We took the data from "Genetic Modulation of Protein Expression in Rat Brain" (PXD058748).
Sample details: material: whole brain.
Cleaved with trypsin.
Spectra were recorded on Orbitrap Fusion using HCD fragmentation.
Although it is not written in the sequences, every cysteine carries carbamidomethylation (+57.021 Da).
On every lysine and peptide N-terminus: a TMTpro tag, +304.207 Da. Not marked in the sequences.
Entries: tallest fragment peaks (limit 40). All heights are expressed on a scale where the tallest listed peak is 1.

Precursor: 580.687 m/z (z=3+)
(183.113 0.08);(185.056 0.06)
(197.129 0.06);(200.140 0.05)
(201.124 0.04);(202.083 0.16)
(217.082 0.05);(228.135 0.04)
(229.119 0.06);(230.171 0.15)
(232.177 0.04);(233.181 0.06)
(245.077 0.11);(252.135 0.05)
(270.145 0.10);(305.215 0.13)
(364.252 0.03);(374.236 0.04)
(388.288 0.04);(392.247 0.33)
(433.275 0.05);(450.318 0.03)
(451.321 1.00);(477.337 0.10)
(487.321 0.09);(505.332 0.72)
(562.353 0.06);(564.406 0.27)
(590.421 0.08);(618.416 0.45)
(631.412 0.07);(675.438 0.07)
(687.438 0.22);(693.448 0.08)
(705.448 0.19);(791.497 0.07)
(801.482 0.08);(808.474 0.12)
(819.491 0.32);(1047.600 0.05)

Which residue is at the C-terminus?
K = lysine.

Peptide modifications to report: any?
No.

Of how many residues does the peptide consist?
Residue count: 10.

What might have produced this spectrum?
SLLSNLDEIK [very high, 99%]

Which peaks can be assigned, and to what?
y1	451.321
y2	564.406
y3	693.448
y4	808.474
b1	392.247
b2	505.332
b3	618.416
b4	705.448
b5	819.491
b7	1047.600
y3-H2O	675.438
b2-H2O	487.321
b4-H2O	687.438
b5-H2O	801.482
a1	364.252
a2	477.337
a3	590.421
a5	791.497
LS-H2O internal	183.113
NL-CO internal	200.140
LS internal	201.124
SN internal	202.083
DE-CO internal	217.082
NL internal	228.135
LD internal	229.119
DE internal	245.077
intact tag	305.215

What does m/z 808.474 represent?
m/z 808.474 is y4: the last 4 residues (DEIK), charge 1+.

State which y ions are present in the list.
y1, y2, y3 and y4.